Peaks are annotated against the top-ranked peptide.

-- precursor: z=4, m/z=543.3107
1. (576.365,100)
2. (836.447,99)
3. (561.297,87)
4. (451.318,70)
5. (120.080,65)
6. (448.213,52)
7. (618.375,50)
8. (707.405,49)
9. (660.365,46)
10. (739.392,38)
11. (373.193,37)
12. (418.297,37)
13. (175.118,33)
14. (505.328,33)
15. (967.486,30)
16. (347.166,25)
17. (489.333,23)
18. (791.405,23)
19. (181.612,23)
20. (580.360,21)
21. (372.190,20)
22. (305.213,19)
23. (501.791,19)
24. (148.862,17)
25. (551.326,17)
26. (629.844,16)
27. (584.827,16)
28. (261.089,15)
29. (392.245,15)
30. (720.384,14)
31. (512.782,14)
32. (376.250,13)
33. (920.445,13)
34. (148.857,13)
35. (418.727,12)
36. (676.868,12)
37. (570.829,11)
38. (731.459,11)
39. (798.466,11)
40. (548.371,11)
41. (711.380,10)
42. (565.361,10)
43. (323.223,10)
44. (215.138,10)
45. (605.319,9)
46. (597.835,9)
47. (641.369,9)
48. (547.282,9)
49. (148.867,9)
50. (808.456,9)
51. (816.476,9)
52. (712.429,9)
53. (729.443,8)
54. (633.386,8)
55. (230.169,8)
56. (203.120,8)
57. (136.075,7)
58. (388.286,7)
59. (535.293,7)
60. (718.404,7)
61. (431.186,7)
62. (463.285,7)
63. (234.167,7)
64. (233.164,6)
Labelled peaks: intact tag (305.21), b1 (376.25), y1 (451.32), b2 (489.33), y6²⁺ (512.78), y2 (580.36), y8²⁺ (597.84), b3 (618.38), y10²⁺ (676.87), y11-H2O²⁺ (711.38), y11²⁺ (720.38), b4 (731.46)
Match: (tmtpro)-ALELSGTAVPPDLEK(tmtpro) with a sodium ion in place of a proton (+21.982 Da) (unlocalised)
Estimated confidence: 90%
Other possibilities: -
Protein: Probable ATP-dependent RNA helicase DDX46 (DDX46, Q7L014)
Neutral mass: 2169.214 Da

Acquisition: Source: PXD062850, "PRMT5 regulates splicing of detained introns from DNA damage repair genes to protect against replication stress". The sample is from Homo sapiens. Conditions of this sample: material: Merkel cell carcinoma cells. Protease used: trypsin. Acquisition details: instrument Orbitrap Eclipse, fragmentation HCD.